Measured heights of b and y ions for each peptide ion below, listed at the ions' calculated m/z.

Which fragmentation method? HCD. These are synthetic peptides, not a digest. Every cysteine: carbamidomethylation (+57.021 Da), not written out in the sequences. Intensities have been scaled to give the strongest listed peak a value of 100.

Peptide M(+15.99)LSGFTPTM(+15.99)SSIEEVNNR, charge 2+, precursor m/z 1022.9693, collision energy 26
(261.127 | 16.8) b2
(552.249 | 15.2) b5
(653.296 | 15.8) b6
(696.825 | 34.1) y12^2+
(747.349 | 12.3) y13^2+
(760.358 | 11.9) y6
(1047.506 | 13.2) y9
(1194.542 | 10.3) y10
(1392.642 | 100.0) y12
(1493.690 | 24.2) y13
(1697.780 | 11.2) y15

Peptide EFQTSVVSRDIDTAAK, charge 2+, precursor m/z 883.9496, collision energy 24
(147.113 | 22.5) y1
(218.150 | 31.6) y2
(277.118 | 3.6) b2
(289.187 | 11.6) y3
(390.235 | 100.0) y4
(405.177 | 7.6) b3
(505.262 | 8.4) y5
(618.346 | 17.8) y6
(681.865 | 4.8) y13^2+
(733.373 | 3.0) y7
(739.860 | 11.1) b13^2+
(745.894 | 12.2) y14^2+
(775.378 | 5.5) b14^2+
(791.393 | 3.3) b7
(810.897 | 8.3) b15^2+
(819.428 | 16.5) y15^2+
(878.425 | 3.5) b8
(889.474 | 4.5) y8
(976.506 | 8.3) y9
(1075.574 | 11.3) y10
(1149.553 | 14.5) b10
(1174.643 | 4.6) y11
(1262.638 | 9.0) b11
(1362.722 | 10.4) y13
(1377.664 | 61.7) b12
(1478.712 | 5.0) b13
(1549.749 | 12.5) b14
(1620.786 | 18.5) b15

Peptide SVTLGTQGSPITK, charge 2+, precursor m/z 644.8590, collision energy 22
(147.113 | 6.7) y1
(187.108 | 24.9) b2
(248.160 | 14.2) y2
(288.155 | 38.1) b3
(361.245 | 1.3) y3
(401.239 | 13.7) b4
(416.232 | 1.7) y8^2+
(444.743 | 2.2) y9^2+
(458.297 | 31.2) y4
(501.285 | 16.0) y10^2+
(545.329 | 9.6) y5
(551.809 | 94.4) y11^2+
(559.309 | 6.7) b6
(601.343 | 1.1) y12^2+
(602.351 | 40.9) y6
(687.367 | 7.6) b7
(730.409 | 21.2) y7
(744.389 | 3.6) b8
(831.457 | 34.3) y8
(888.479 | 100.0) y9
(1001.563 | 26.4) y10
(1041.557 | 4.4) b11
(1102.610 | 29.4) y11
(1142.605 | 3.3) b12

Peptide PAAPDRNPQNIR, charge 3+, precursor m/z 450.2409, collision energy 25
(169.097 | 31.1) b2
(175.119 | 4.2) y1
(240.134 | 18.3) b3
(314.182 | 3.0) y5^2+
(361.683 | 2.1) b7^2+
(371.204 | 0.6) y6^2+
(402.246 | 0.9) y3
(449.254 | 7.7) y7^2+
(506.768 | 2.4) y8^2+
(531.260 | 1.8) b10^2+
(555.294 | 82.9) y9^2+
(590.813 | 100.0) y10^2+
(626.331 | 97.3) y11^2+

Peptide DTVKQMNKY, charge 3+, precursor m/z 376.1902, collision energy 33
(182.081 | 100.0) y1
(217.082 | 32.7) b2
(310.176 | 44.9) y2
(406.210 | 20.8) y6^2+
(424.219 | 45.4) y3
(555.260 | 25.5) y4
(683.318 | 25.9) y5

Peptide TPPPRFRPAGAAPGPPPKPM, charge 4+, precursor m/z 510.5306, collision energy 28
(150.058 | 0.7) y1
(199.108 | 1.9) b2
(247.111 | 16.0) y2
(285.159 | 3.6) y5^2+
(333.686 | 17.2) y6^2+
(375.206 | 1.5) y3
(407.228 | 1.7) b12^3+
(410.723 | 2.8) y8^2+
(446.241 | 1.2) y9^2+
(458.586 | 0.8) b14^3+
(472.259 | 6.7) y4
(510.271 | 54.6) y11^2+
(510.791 | 8.3) b9^2+
(569.312 | 45.8) y5
(574.820 | 5.7) b11^2+
(610.338 | 36.9) b12^2+
(614.338 | 4.7) y18^3+
(646.689 | 1.0) y19^3+
(666.364 | 7.9) y6
(687.375 | 100.0) b14^2+
(723.386 | 5.4) y7
(735.902 | 1.3) b15^2+

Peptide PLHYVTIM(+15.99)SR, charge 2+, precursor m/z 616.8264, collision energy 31
(175.119 | 10.6) y1
(211.144 | 27.0) b2
(348.203 | 36.8) b3
(409.186 | 1.8) y3
(511.266 | 11.5) b4
(511.758 | 100.0) y8^2+
(522.270 | 8.0) y4
(568.300 | 9.7) y9^2+
(610.335 | 6.2) b5
(623.318 | 25.7) y5
(722.387 | 54.8) y6
(885.450 | 72.2) y7
(1022.509 | 15.7) y8

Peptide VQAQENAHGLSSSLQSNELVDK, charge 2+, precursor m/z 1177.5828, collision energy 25
(147.113 | 21.4) y1
(262.140 | 22.8) y2
(361.208 | 22.8) y3
(474.292 | 29.1) y4
(556.273 | 17.7) b5
(717.378 | 17.5) y6
(741.353 | 30.4) b7
(804.410 | 23.6) y7
(878.411 | 59.3) b8
(932.468 | 20.6) y8
(935.433 | 23.1) b9
(997.482 | 30.9) b19^2+
(1028.501 | 28.6) y19^2+
(1045.552 | 17.5) y9
(1047.016 | 37.8) b20^2+
(1048.517 | 44.5) b10
(1064.019 | 100.0) y20^2+
(1104.530 | 94.3) b21^2+
(1135.549 | 17.1) b11
(1219.616 | 19.8) y11
(1306.649 | 37.6) y12
(1419.733 | 18.5) y13
(1422.697 | 16.3) b14
(1476.754 | 79.6) y14
(1550.756 | 38.0) b15
(1613.813 | 49.6) y15
(1993.957 | 21.8) b19

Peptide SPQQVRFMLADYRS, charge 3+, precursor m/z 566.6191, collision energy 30
(106.050 | 15.9) y1
(185.092 | 26.9) b2
(313.151 | 5.1) b3
(348.693 | 7.5) b6^2+
(422.227 | 10.8) b7^2+
(425.214 | 100.0) y3
(441.209 | 5.3) b4
(540.241 | 16.1) y4
(544.289 | 6.9) b9^2+
(579.790 | 20.0) y9^2+
(611.278 | 31.0) y5
(629.324 | 25.9) y10^2+
(637.322 | 6.8) b11^2+
(693.353 | 66.8) y11^2+
(724.362 | 29.2) y6
(757.383 | 84.4) y12^2+
(805.909 | 10.4) y13^2+
(843.447 | 7.2) b7
(974.488 | 5.8) b8
(1002.471 | 5.2) y8